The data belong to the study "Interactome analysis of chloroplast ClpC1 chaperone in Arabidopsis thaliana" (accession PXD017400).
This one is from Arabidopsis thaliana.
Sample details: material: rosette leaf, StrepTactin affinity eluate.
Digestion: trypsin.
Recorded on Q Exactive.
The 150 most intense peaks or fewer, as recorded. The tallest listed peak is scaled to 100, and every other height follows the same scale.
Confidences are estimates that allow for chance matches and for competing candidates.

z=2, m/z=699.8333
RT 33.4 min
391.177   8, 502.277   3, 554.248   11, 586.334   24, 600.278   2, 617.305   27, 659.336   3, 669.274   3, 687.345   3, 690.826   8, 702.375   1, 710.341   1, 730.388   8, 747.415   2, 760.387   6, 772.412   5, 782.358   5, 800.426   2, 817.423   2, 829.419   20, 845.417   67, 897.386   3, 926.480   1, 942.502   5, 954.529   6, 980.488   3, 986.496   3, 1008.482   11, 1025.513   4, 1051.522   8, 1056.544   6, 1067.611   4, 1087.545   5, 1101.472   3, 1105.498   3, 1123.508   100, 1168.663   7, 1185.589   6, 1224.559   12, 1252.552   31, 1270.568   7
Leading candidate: [+27.9949]-RIGFDLDYDEK
Confidence in the match: 0.75
Not ruled out: another sequence or form (confidence 0.25)
Measured neutral mass: 1397.652 Da
Fragment assignments: 502.277 b4, 554.248 y4, 600.278 b5-NH3, 617.305 b5, 669.274 y5, 690.826 precursor-H2O++, 730.388 b6, 782.358 y6, 817.423 a7, 845.417 b7, 897.386 y7, 980.488 a8, 1008.482 b8, 1101.472 y9, 1105.498 b9-H2O, 1123.508 b9, 1224.559 a10, 1252.552 b10